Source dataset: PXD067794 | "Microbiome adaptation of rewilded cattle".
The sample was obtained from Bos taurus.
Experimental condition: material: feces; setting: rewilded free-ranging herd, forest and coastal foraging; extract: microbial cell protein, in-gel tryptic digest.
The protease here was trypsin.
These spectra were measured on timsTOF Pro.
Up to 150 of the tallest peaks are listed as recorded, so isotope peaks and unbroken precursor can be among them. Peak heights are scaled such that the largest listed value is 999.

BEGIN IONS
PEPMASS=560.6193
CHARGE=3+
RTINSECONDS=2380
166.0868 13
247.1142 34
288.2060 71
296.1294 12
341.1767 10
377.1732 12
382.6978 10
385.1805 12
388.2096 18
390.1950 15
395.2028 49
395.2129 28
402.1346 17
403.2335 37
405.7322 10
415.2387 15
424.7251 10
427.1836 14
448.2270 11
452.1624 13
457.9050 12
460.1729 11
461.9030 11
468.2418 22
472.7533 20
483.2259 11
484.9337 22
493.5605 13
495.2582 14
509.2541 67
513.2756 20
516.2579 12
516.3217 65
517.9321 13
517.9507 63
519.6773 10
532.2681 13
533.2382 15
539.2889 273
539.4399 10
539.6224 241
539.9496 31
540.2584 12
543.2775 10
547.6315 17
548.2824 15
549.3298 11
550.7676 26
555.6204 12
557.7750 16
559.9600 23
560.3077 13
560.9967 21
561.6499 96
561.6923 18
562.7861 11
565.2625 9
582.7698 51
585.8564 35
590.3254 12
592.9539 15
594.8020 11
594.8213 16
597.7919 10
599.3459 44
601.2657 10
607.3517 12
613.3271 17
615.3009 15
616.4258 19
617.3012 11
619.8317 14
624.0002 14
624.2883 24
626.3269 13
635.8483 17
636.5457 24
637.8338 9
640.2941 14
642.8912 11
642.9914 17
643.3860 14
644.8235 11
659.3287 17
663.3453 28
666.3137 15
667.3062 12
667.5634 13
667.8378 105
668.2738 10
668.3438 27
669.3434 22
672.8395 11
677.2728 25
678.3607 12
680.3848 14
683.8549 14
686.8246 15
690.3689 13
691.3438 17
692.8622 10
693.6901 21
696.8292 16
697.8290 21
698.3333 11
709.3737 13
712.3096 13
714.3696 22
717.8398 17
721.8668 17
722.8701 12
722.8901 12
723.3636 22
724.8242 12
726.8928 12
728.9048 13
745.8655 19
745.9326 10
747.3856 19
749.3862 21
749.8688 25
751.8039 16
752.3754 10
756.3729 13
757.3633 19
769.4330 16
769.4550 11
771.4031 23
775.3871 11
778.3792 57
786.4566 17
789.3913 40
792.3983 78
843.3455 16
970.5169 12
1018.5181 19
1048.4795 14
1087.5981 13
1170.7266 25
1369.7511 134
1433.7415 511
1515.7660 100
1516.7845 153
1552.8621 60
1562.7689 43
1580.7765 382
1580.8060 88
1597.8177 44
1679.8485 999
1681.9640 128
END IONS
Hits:
1. VM[+15.9949]VSRAEIDM[+15.9949]LDIR 0.99
Mods: oxidation on M2 and oxidation on M10
Chemical formula: C69H122N20O24S2
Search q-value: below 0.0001
Peak identities:
- 247.11: b2+
- 288.21: y2+
- 395.20: b7++
- 403.23: y3+
- 509.25: b9++
- 516.32: y4+
- 539.29: precursor-CH4SO+++
- 539.62: precursor-CH4SO+++ iso1
- 582.77: b10++
- 659.33: y11-NH3++
- 663.35: y5+
- 667.84: y11++
- 668.34: y11++ iso1
- 696.83: b12++
- 778.38: y6+
- 789.39: b7+
- 1369.75: y12-CH4SO+
- 1433.74: y12+
- 1516.78: y13-CH4SO+
- 1562.77: y13-H2O+
- 1580.78: y13+
- 1679.85: precursor+